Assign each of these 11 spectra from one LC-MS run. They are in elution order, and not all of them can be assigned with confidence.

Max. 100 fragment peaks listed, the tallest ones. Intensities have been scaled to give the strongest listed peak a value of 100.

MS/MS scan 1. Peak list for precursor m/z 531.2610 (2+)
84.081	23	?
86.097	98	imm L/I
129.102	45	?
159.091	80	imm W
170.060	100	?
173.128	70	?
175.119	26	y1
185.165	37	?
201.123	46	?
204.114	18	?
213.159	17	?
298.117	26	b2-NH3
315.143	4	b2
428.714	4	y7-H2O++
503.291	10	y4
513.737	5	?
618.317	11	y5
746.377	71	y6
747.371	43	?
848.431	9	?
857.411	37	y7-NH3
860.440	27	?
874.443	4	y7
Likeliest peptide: WQQDLNTR isolated at M+1
Certainty: confident, 99%
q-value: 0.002
Order not shown by the fragments: L5-T7

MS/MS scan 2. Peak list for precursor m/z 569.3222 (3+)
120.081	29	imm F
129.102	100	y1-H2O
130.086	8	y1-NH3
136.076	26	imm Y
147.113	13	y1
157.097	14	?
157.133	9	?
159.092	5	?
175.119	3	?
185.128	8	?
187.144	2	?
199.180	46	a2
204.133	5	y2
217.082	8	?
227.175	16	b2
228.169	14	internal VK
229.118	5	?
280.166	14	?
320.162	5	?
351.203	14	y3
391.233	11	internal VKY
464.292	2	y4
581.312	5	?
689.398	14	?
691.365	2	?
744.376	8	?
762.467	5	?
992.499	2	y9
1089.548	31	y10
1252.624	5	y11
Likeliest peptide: LLVKYPDN(deam)GQLIFGK
Certainty: fairly confident, 85%
Other contenders: LLVKYPDNGQ(deam)LIFGK, doubtful, 10%
These differ only in where the modification sits.
Error: -0.2 ppm
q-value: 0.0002
Order not shown by the fragments: V3-K4, D7-L11

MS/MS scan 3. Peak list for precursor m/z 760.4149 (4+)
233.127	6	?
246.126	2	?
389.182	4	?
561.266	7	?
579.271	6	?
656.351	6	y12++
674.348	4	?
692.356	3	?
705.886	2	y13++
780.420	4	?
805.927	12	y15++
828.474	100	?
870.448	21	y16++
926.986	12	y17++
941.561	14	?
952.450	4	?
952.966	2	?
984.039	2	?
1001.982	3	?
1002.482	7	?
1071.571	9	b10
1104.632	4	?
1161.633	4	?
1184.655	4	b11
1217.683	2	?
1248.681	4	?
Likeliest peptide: VTLKVEGQSELIEAEVVKDHDSLTGLAR isolated at M+2
Certainty: tentative, 60%
Other contenders: anything else, tentative, 40%

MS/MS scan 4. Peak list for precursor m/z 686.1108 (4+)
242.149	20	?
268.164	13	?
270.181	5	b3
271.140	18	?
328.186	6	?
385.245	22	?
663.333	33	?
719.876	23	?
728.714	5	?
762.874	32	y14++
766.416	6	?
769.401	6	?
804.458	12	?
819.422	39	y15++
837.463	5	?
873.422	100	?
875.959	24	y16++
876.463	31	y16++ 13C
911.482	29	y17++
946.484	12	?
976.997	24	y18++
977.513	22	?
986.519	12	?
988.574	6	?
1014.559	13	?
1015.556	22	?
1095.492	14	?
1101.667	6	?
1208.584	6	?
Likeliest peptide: VAVLNYQMALLESDAAKKYAVDAEK isolated at M+1
Certainty: fairly confident, 85%
Other contenders: anything else, doubtful, 15%
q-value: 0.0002
Order not shown by the fragments: V1-V3, L4-Q7, E12-K25

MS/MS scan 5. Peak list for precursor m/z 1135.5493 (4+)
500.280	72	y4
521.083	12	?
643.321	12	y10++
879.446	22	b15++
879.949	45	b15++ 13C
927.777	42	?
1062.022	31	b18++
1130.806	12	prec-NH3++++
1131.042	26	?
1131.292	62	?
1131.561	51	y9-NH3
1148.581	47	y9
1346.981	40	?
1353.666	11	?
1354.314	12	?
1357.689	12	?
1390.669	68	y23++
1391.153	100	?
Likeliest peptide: FFGKDLQEEGEHLKVPHMGWNEVSQTIDHPLWHDIPDR isolated at M+2
Certainty: tentative, 45%
Other contenders: FFGKDLQEEGEHLKVPHMGWN(deam)EVSQTIDHPLWHDIPDR isolated at M+1, doubtful, 10%; anything else, tentative, 45%
The extra dalton could be deamidation or an isotope peak.

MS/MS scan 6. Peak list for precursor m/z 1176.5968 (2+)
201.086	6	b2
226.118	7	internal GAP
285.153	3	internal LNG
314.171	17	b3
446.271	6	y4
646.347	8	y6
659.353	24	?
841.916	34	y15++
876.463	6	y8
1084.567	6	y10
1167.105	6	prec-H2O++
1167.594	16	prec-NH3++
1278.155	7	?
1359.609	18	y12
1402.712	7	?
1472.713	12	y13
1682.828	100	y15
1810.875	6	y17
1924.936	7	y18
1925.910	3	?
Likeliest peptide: EALLNGAPILC(cam)DAHMVAEGITR isolated at M+1
Certainty: fairly confident, 90%
Order not shown by the fragments: E1-A2, G6-A7, P8-I9, C11-D12, A13-H14, M15-V16, A17-E18, G19-R22

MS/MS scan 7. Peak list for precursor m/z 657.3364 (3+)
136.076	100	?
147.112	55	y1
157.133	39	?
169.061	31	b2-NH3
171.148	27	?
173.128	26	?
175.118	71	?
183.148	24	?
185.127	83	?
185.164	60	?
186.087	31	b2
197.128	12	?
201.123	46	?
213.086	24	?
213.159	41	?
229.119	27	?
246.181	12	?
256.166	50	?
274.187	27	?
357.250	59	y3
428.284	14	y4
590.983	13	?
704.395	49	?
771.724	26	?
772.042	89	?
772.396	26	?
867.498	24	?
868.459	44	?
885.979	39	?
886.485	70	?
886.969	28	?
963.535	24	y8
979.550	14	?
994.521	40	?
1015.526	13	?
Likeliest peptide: ANQGLM(ox)EFVEMFKAPIK isolated at M+1
Certainty: leaning, 80%
Other contenders: ANQGLMEFVEM(ox)FKAPIK isolated at M+1, doubtful, 10%
These differ only in where the modification sits.

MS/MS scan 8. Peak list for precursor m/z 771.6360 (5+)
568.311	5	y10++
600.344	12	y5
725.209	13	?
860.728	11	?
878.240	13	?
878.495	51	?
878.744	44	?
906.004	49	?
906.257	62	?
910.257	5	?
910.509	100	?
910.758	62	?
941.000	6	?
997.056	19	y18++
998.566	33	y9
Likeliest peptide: TLQASIFGVEKKPLPHLLATTNMILHGIEVPSQIR isolated at M+2
Certainty: tentative, 45%
Other contenders: TLQASIFGVEKKPLPHLLATTN(deam)MILHGIEVPSQIR isolated at M+1, doubtful, 10%; anything else, tentative, 45%
The extra dalton could be deamidation or an isotope peak.

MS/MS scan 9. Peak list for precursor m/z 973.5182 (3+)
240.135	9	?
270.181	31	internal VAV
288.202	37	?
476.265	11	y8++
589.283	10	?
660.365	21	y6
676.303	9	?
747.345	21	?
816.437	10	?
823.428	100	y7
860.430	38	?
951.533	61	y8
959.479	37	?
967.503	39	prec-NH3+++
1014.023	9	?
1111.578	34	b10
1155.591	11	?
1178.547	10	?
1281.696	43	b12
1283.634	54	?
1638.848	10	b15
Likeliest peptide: GGLEDLEQIRVAVEESGALKYTAELAR isolated at M+1
Certainty: tentative, 60%
Other contenders: anything else, tentative, 40%

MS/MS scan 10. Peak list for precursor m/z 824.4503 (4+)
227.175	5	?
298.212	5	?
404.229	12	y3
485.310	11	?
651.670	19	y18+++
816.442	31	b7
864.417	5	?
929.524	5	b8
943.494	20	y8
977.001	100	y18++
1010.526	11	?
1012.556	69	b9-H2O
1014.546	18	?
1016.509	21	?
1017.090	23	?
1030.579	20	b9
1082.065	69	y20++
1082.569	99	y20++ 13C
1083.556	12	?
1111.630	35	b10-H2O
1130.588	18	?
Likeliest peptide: LFLHAYALTVPLPDGGELKLEAPVDEVWAK isolated at M+3
Certainty: fairly confident, 90%
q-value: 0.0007
Order not shown by the fragments: L1-A7, P11-L12, P13-A22, P23-V27, W28-K30

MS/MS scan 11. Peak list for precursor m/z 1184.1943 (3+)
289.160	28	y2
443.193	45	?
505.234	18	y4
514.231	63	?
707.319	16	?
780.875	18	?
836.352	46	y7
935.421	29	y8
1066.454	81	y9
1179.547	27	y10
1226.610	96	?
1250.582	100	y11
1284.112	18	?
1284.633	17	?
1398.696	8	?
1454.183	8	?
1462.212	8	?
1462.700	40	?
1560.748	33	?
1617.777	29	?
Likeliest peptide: GAGTNESDNVEELSYEGYGP(ox)GGVAIMVEAMTDNR isolated at M+2
Certainty: tentative, 60%
Other contenders: anything else, tentative, 40%

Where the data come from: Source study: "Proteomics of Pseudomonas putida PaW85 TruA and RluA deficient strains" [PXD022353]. The sample material stems from Pseudomonas putida KT2440. Sample details: strain: PaW85 (KT2440 isogenic); material: whole cells; genotype: rluA deletion; medium: M9 glucose + casamino acids; time: mid-log phase. Peptides were produced with trypsin as the protease. Which instrument? LTQ Orbitrap XL.